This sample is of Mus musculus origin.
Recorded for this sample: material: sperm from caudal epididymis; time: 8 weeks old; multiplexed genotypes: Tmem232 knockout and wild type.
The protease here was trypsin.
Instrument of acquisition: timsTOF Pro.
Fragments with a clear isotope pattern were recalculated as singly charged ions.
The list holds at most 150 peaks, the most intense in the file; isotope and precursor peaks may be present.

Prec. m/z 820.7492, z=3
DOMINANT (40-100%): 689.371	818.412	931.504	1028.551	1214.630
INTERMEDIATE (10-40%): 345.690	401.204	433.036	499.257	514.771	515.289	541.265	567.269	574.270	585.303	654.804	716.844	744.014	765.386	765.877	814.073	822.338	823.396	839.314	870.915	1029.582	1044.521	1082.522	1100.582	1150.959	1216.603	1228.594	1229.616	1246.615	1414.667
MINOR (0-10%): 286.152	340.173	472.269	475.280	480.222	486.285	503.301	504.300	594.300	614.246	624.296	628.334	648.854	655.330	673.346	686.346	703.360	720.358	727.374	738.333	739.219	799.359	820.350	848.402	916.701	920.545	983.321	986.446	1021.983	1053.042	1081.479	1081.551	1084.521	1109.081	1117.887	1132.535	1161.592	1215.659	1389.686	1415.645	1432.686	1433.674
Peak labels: 503.301 y5, 689.371 y6 +W, 818.412 y7 +E, 931.504 y8 +L, 1028.551 y9 +P, 514.771 y9²⁺, 1214.630 y10 +W, 1109.081 y18²⁺, 986.446 b8, 1246.615 b10 +LF, 1432.686 b11 +W, 716.844 b11²⁺, 765.386 b12²⁺ +P, 286.152 y3-NH3, 401.204 y7-NH3²⁺, 1100.582 y18-NH3²⁺, 567.269 b5-H2O, 1081.551 b9-H2O, 1082.522 b9-NH3, 541.265 b9-H2O²⁺, 1228.594 b10-H2O, 1414.667 b11-H2O, 1415.645 b11-NH3
Ranked matches:
  ENLEVYHTLFWPLEWTVAGR (confidence 90%)
Elemental formula: C117H166N28O31
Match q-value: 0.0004
Neutral mass: 2459.226 Da
Order not fixed by the main ion series: E1-N2, L3-T8, L9-F10, T16-R20